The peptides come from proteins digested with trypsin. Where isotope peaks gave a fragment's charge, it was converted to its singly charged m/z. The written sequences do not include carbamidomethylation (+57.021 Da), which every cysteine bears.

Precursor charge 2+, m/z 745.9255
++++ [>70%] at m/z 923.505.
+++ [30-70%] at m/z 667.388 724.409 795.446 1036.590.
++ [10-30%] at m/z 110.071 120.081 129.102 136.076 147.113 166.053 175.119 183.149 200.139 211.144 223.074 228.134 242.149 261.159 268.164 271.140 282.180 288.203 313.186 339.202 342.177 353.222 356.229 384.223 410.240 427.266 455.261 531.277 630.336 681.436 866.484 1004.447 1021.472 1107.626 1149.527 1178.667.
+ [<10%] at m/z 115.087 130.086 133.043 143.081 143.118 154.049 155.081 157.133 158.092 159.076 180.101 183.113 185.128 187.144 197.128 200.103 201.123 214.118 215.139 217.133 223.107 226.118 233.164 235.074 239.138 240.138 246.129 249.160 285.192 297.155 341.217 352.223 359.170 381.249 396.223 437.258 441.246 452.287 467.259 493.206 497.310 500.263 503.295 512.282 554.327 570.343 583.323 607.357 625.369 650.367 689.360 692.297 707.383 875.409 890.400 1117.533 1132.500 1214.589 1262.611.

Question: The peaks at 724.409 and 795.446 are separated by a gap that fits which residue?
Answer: Measured gap 71.037 versus residue mass 71.037: a match to alanine (A).

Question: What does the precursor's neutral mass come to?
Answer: 1489.836 Da, where the mass equals 2 times (m/z − 1.00728).

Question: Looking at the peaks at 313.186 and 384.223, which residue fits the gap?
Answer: Spacing 71.037 -> alanine (A), residue mass 71.037.

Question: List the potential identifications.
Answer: GALAAALGAAGPPGLQR - very high, 99%

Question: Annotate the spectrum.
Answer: internal-AA-CO 115.087, internal-AA 143.081, internal-GP 155.081, internal-AL-CO 157.133, y1-NH3 158.092, y1 175.119, internal-AL 185.128, internal-GAA 200.103, internal-AAA 214.118, internal-AGP 226.118, b3 242.149, internal-PGL 268.164, a4 285.192, internal-AAGP 297.155, b4 313.186, a5 356.229, b5 384.223, internal-PGLQ 396.223, a6 427.266, b6 455.261, b8-H2O 607.357, b8 625.369, y6-NH3 650.367, y6 667.388, y7-NH3 707.383, y7 724.409, y8 795.446, y9 866.484, y10 923.505, y11 1036.590, y12 1107.626, y13 1178.667

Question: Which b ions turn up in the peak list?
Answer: b3, b4, b5, b6 and b8.